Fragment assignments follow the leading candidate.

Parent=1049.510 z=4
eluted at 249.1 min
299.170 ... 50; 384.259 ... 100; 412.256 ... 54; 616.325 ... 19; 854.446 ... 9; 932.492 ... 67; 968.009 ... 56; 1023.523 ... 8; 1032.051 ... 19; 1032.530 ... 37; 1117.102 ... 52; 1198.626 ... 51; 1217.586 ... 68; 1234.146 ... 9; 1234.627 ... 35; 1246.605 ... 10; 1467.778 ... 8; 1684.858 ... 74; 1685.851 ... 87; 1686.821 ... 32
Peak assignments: 854.446 y15++; 932.492 y17++ +GV; 968.009 y18++ +A; 1032.051 y19++ +Q; 1117.102 y21++ +GL; 1198.626 y22++ +Y; 1234.146 y23++ +A; 1023.523 y19-NH3++; 299.170 int. GLQ
Peptide call: LTQDSPGASRDTDYGYAYGLQAGVIQDITDKASVELGYR at M+1
Probability correct: 0.20
Alternatives: LTQ[Deamidated]DSPGASRDTDYGYAYGLQAGVIQDITDKASVELGYR [0.15]
Measured neutral mass: 4194.011 Da (M+1 peak)

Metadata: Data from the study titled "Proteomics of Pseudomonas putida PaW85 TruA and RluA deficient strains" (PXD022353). The sample under study is from Pseudomonas putida KT2440. The sample: strain: PaW85 (KT2440 isogenic); material: whole cells; genotype: truA deletion; medium: M9 glucose + casamino acids; time: mid-log phase. The peptides come from proteins digested with trypsin. Mass spectrometer used: LTQ Orbitrap XL.